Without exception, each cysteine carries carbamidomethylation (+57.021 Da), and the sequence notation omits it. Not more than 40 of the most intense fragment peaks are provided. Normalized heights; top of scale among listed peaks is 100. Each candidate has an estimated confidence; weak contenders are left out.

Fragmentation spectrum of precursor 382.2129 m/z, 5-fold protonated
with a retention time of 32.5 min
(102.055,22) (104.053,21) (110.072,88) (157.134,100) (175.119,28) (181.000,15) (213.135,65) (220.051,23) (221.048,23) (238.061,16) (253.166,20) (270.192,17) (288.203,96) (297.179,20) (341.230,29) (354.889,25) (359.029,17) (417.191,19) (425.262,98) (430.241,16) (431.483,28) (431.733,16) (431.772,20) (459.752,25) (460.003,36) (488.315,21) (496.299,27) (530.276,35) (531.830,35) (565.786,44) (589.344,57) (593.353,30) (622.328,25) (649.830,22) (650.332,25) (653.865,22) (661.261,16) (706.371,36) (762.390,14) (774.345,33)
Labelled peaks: 102.055 = imm E, 104.053 = imm M, 110.072 = imm H, 157.134 = a2, 175.119 = y1, 213.135 = y3^2, 270.192 = y2-H2O, 288.203 = y2, 297.179 = y5^2, 341.230 = b3, 354.889 = y9^3, 417.191 = int. RME, 425.262 = y3, 431.772 = y7^2, 488.315 = y8^2, 496.299 = y4, 530.276 = int. LRME, 531.830 = y9^2, 589.344 = y10^2, 593.353 = y5, 653.865 = y11^2, 706.371 = b12^2
Peptide call: ALRMEEDSIRLPAHLR
Estimated confidence: high
Mods: none; Theoretical neutral mass: 1906.0207 Da; Measured neutral mass: 1906.028 Da; Residues whose order the peaks leave open: A1-R3, M4-E5, R10-L11

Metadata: Organism of origin: Homo sapiens. Sample conditions: strain: U2OS; material: cells; extract: SUMO-modified peptides enriched; method: Q Exactive HF, fractionated; fraction: fraction 5. Cleavage enzyme: trypsin. Fragmentation mode: HCD.